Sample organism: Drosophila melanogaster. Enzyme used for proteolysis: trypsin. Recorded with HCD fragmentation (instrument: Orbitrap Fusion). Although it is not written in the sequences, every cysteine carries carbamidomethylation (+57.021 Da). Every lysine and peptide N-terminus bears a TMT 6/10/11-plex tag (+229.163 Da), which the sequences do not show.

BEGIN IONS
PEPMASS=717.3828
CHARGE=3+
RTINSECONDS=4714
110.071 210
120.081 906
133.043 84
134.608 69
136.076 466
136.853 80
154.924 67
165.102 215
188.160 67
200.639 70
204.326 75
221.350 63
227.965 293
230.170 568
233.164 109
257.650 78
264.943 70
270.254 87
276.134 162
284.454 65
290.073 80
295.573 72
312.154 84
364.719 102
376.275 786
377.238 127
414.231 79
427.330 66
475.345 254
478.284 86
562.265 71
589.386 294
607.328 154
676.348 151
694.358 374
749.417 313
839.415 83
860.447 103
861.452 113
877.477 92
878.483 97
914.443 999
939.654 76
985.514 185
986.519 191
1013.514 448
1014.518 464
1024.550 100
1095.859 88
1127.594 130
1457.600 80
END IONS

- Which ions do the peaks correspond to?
  376.275	y(1)
475.345	y(2)
589.386	y(3)
749.417	y(4)
877.477	y(5)
1024.550	y(6)
377.238	b(1)
478.284	b(2)
607.328	b(3)
694.358	b(4)
914.443	b(6)
1013.514	b(7)
860.447	y(5)-NH3
676.348	b(4)-H2O
839.415	b(5)-H2O
985.514	a(7)
276.134	int FQ
120.081	F immonium
133.043	C(cam) immonium
136.076	Y immonium
230.170	cleaved tag
861.452	y(5)-NH3 isotope
878.483	y(5) isotope
986.519	a(7) isotope
1014.518	b(7) isotope

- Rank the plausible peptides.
  1) FTESYGVIFQCNVK | secure, 99%